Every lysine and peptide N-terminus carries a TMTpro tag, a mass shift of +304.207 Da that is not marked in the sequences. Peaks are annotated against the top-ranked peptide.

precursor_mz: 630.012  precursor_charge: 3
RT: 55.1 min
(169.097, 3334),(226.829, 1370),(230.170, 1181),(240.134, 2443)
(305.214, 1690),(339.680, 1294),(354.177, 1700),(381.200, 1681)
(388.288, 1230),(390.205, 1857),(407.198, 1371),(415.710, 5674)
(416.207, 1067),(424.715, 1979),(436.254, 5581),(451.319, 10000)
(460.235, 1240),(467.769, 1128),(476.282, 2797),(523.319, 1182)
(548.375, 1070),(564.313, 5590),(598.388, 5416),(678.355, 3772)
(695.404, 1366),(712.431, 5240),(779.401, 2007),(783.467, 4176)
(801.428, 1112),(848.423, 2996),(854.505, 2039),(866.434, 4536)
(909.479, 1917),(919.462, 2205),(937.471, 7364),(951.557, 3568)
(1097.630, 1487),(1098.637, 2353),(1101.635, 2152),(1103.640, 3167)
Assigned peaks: 451.319 = y1 +K, 598.388 = y2 +F, 712.431 = y3 +N, 783.467 = y4 +A, 854.505 = y5 +A, 951.557 = y6 +P, 476.282 = y6++, 436.254 = b1 +M, 564.313 = b2 +Q, 678.355 = b3 +N, 779.401 = b4 +T, 866.434 = b5 +S, 937.471 = b6 +A, 695.404 = y3-NH3, 467.769 = y6-NH3++, 848.423 = b5-H2O, 919.462 = b6-H2O, 909.479 = a6, 169.097 = internal-AP, 240.134 = internal-APA, 354.177 = internal-PAAN, 305.214 = cleaved tag
Putative IDs:
1. MQNTSAPAANFK (0.99)
Modifications: only the fixed ones; Monoisotopic mass: 1887.0170 Da; Share of listed intensity explained: 71%; Backbone bonds with an ion: 11 of 11; Precursor neutral mass: 1887.014 Da; Residues whose order the peaks leave open: none

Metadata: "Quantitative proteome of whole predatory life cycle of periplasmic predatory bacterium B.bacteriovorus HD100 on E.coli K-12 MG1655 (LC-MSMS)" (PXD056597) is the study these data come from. Sample species: Bdellovibrio bacteriovorus HD100. Proteins were subjected to digestion with trypsin. Analysis was carried out on Orbitrap Fusion Lumos.